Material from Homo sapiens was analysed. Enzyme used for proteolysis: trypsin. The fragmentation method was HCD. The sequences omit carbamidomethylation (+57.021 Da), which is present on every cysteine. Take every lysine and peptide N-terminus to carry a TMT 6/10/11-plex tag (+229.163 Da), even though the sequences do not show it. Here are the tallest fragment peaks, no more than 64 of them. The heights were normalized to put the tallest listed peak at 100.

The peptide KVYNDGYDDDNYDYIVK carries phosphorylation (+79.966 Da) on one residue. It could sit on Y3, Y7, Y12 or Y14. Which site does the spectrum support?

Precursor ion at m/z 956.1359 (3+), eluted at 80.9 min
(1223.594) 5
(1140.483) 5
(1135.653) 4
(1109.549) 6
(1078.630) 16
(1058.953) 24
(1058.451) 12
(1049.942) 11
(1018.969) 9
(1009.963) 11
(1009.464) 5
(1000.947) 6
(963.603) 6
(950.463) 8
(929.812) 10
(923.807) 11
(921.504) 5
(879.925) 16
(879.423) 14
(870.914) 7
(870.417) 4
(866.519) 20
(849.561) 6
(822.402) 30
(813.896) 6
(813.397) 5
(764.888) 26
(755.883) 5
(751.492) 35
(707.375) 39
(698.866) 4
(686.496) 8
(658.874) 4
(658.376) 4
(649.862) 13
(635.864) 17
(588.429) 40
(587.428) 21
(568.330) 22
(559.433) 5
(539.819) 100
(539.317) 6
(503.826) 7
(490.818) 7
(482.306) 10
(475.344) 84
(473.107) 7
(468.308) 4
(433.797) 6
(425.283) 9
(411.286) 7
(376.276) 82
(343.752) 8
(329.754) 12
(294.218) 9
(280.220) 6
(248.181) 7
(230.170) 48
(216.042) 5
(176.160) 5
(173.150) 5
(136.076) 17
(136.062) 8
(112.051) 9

Ion(s) y4 at 751.492, y5 at 866.519 and b13 2+ at 1058.451: match for Y12, no match for Y14. Y12, not Y7, is consistent with b8 2+ at 707.375, b9 2+ at 764.888 and b10 2+ at 822.402. Ion(s) b5 2+ at 539.819, b8 2+ at 707.375 and b10 2+ at 822.402: match for Y12, no match for Y3. The residue carrying it is Y12: KVYNDGYDDDNY(ph)DYIVK.

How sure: confident, 99%
Labelled peaks: 136.076 = imm. Y; 216.042 = imm. Y(ph); 230.170 = whole tag; 294.218 = b1 2+; 343.752 = b2 2+; 376.276 = y1; 425.283 = b3 2+; 473.107 = internal-DNY(ph); 475.344 = y2; 482.306 = b4 2+; 539.819 = b5 2+; 559.433 = a1; 568.330 = b6 2+; 587.428 = b1; 588.429 = y3; 649.862 = b7 2+; 686.496 = b2; 698.866 = b8-NH3 2+; 707.375 = b8 2+; 751.492 = y4; 755.883 = b9-H2O 2+; 764.888 = b9 2+; 813.397 = b10-H2O 2+; 813.896 = b10-NH3 2+; 822.402 = b10 2+; 849.561 = b3; 866.519 = y5; 870.417 = b11-H2O 2+; 870.914 = b11-NH3 2+; 879.423 = b11 2+; 879.925 = b11 2+ iso1; 950.463 = parent-NH3 3+; 963.603 = b4; 1000.947 = b12 2+; 1049.942 = b13-NH3 2+; 1058.451 = b13 2+; 1058.953 = b13 2+ iso1; 1078.630 = b5; 1109.549 = y6; 1135.653 = b6; 1140.483 = y16 2+; 1223.594 = y7